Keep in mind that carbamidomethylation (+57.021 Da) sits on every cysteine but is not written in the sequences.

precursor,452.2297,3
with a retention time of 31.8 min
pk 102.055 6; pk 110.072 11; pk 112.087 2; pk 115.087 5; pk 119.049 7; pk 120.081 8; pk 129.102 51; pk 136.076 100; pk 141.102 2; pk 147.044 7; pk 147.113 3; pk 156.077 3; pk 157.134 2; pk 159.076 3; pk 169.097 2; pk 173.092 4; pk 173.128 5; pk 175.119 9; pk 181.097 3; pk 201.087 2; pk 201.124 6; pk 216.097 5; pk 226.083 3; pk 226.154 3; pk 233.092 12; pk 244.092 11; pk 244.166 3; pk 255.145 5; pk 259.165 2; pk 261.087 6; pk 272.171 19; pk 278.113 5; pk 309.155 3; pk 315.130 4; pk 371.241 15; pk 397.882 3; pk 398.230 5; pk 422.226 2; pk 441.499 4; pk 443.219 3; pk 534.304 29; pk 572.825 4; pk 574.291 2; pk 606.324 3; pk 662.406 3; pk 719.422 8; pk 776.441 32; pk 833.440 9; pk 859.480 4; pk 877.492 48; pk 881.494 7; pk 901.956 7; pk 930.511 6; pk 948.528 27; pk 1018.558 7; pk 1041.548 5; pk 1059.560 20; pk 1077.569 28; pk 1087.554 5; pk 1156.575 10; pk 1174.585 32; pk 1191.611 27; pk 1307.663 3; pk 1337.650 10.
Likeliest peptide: YNEATGGKYVPR
ID confidence: almost certain, 99%
PTMs: none; Precursor error: -0.3 ppm; Bonds covered: 10 of 11; Observed mass: 1353.667 Da
Peaks accounted for: Y immonium at 136.076, y8 at 877.492, y7 at 776.441, y11-NH3 at 1174.585, y4 at 534.304, y10 at 1077.569, y11 at 1191.611, y9 at 948.528, y10-H2O at 1059.560, y2 at 272.171, y3 at 371.241, int. NE at 244.092, y1 at 175.119, y6 at 719.422, y9-H2O at 930.511, E immonium at 102.055, b2-NH3 at 261.087, b2 at 278.113, int. TGG at 216.097, y2-NH3 at 255.145, int. NEA at 315.130, int. AT at 173.092, y8-H2O at 859.480, int. NE-H2O at 226.083, int. TG at 159.076, R-NH3 immonium at 112.087, int. EA at 201.087

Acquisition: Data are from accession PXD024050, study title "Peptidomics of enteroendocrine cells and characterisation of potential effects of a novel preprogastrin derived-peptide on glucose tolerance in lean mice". Species: Mus musculus. There was no protease digestion in this experiment. Spectra were acquired on Q Exactive.